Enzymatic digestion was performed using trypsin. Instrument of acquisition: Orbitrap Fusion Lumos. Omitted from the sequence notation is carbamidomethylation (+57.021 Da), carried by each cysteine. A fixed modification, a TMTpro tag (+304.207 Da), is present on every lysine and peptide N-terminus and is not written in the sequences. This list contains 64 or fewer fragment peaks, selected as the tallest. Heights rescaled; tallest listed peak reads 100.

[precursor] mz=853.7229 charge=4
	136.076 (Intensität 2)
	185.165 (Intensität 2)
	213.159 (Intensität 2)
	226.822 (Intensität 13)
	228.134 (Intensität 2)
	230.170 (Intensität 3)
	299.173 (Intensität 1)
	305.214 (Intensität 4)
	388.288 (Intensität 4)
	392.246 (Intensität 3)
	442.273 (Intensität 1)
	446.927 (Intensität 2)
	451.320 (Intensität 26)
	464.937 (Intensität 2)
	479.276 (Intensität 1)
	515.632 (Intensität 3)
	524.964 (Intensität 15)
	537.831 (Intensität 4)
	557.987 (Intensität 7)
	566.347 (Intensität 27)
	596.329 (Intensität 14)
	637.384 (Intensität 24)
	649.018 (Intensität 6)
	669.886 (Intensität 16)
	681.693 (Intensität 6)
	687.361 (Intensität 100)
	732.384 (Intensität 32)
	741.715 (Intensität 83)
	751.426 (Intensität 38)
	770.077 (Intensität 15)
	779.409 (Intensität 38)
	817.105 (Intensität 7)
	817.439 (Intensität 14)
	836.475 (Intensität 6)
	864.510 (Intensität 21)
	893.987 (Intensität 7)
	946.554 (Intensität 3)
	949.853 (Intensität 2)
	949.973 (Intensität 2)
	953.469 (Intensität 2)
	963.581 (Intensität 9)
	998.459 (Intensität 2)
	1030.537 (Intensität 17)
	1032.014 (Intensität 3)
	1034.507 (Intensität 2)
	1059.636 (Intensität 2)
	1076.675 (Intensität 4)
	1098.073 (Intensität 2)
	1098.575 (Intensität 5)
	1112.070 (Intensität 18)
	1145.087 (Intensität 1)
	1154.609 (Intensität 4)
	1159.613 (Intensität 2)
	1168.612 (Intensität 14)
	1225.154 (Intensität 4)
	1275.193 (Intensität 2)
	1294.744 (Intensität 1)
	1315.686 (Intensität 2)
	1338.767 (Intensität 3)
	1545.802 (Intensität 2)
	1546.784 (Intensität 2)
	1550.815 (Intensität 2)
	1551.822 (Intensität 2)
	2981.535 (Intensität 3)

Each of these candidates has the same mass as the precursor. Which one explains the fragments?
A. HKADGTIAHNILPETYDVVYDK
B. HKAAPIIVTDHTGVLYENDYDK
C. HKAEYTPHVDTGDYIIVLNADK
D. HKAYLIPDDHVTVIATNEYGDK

Chosen: C (HKAEYTPHVDTGDYIIVLNADK). Totals of matched b and y ions: 3 for A, 3 for B, 26 for C and 3 for D.

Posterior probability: 99%
Peak identities: y1 = 451.320, y2 = 566.347, y3 = 637.384, y4 = 751.426, y5 = 864.510, y6 = 963.581, b1 = 442.273, b4^2+ = 537.831, b6 = 1338.767, b6^2+ = 669.886, b6^3+ = 446.927, b7^3+ = 479.276, b8^3+ = 524.964, b9^2+ = 836.475, b9^3+ = 557.987, b10^2+ = 893.987, b10^3+ = 596.329, b12^3+ = 649.018, b13^2+ = 1030.537, b13^3+ = 687.361, b14^2+ = 1112.070, b14^3+ = 741.715, b15^2+ = 1168.612, b15^3+ = 779.409, b16^2+ = 1225.154, b16^3+ = 817.105, y6-NH3 = 946.554, y7-NH3 = 1059.636, b15-H2O^2+ = 1159.613, internal IV-CO = 185.165, internal IV = 213.159, internal LN = 228.134, internal LNA = 299.173, imm(Y) = 136.076, cleaved tag = 305.214, b16^3+ isotope = 817.439